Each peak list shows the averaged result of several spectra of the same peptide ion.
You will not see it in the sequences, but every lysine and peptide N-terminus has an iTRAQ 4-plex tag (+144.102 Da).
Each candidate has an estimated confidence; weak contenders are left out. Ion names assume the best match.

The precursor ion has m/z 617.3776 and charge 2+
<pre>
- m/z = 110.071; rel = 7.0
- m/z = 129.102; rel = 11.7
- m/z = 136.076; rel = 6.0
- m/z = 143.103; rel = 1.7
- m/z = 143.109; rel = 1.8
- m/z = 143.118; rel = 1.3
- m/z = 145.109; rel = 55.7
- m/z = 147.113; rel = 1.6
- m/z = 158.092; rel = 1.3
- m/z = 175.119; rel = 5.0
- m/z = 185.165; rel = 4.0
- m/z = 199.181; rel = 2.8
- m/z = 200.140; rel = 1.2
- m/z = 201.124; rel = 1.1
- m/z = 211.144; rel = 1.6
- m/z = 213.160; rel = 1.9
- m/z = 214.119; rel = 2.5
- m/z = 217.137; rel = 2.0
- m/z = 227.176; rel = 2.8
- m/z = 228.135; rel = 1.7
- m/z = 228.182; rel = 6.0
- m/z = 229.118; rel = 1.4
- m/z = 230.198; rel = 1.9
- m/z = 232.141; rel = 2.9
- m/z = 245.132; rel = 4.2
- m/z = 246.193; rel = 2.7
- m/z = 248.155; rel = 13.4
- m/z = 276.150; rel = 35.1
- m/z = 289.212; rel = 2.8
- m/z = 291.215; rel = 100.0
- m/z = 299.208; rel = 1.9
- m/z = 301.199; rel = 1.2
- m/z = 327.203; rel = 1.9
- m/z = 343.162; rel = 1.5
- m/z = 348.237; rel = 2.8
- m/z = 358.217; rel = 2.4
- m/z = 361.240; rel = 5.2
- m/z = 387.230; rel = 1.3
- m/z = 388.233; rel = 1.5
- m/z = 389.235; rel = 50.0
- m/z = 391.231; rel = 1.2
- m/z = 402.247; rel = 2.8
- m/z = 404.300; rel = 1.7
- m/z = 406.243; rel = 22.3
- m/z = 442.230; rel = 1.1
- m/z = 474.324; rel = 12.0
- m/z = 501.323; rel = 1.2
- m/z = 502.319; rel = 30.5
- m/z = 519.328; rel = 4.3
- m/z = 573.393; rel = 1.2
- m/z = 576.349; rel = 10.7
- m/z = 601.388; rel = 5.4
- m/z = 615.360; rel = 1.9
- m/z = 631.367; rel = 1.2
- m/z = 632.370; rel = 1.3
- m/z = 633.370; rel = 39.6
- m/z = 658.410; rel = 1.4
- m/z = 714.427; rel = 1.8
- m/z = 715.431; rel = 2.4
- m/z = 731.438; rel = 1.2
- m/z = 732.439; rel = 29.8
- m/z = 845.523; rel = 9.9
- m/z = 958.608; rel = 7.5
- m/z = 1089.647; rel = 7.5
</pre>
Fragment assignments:
ion	m/z
y1	291.22
y2	406.24
y3	519.33
y4	576.35
y5	633.37
y6	732.44
y7	845.52
y8	958.61
b1	276.15
b2	389.24
b3	502.32
b4	601.39
b5	658.41
b6	715.43
y2-18	388.23
y3-18	501.32
y5-18	615.36
y6-18	714.43
a1	248.16
a2	361.24
a3	474.32
a4	573.39
IV-28 internal	185.17
LI-28 internal	199.18
ID-28 internal	201.12
IV internal	213.16
VGG internal	214.12
LI internal	227.18
GGI internal	228.14
ID internal	229.12
IVGG internal	327.20
GGID internal	343.16
cleaved tag	145.11
Proposed sequence: MLIVGGIDK (confidence 0.99)
Elemental formula: C50[13C]6H100N12[15N]2O14S | Matched intensity: 84% | Cleavages seen: 8 of 8

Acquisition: Sample source (organism): Plasmodium falciparum. The method of fragmentation was HCD.